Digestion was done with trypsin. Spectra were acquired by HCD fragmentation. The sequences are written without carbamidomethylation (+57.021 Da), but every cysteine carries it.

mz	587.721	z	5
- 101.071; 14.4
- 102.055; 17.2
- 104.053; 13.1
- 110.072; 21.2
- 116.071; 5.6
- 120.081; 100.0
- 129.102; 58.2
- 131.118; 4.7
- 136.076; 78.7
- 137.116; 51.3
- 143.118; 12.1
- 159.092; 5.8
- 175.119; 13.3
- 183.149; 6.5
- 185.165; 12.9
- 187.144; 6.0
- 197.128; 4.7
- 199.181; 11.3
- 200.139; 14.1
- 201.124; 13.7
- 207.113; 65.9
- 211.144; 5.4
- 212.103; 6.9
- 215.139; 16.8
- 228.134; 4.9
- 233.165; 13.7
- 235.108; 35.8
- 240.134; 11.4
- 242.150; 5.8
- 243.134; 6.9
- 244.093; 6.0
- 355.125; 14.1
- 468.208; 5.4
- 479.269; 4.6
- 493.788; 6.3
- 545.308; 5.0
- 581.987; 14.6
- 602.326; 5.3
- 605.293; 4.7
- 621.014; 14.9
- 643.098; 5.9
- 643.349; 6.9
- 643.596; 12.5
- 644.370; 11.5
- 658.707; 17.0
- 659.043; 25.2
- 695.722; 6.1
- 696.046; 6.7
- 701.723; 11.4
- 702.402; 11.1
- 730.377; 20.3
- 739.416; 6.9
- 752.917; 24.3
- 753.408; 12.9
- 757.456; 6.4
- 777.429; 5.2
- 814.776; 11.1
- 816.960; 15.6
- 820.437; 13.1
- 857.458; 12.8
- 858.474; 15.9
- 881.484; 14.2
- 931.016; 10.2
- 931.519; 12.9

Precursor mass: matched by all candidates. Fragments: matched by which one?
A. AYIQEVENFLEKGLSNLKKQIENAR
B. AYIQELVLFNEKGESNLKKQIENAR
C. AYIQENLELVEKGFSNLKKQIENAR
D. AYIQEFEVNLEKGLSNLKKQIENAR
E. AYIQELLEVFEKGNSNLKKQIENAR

C.

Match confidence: 99%
Peak labels: imm Q = 101.071, imm E = 102.055, imm F = 120.081, imm Y = 136.076, y1 = 175.119, int(NL-CO) = 200.139, a2 = 207.113, int(LE-CO) = 215.139, int(NL) = 228.134, b2 = 235.108, int(IQ) = 242.150, int(LE) = 243.134, int(EN) = 244.093, y8²⁺ = 493.788, y5 = 602.326, b5 = 605.293, y16³⁺ = 621.014, y17³⁺ = 658.707, y17³⁺ isotope = 659.043, y18³⁺ = 701.723, y6 = 730.377, y19³⁺ = 739.416, y13²⁺ = 752.917, y20³⁺ = 777.429, y14²⁺ = 816.960, y21³⁺ = 820.437, y7 = 858.474, y15²⁺ = 881.484, y16²⁺ = 931.016, y16²⁺ isotope = 931.519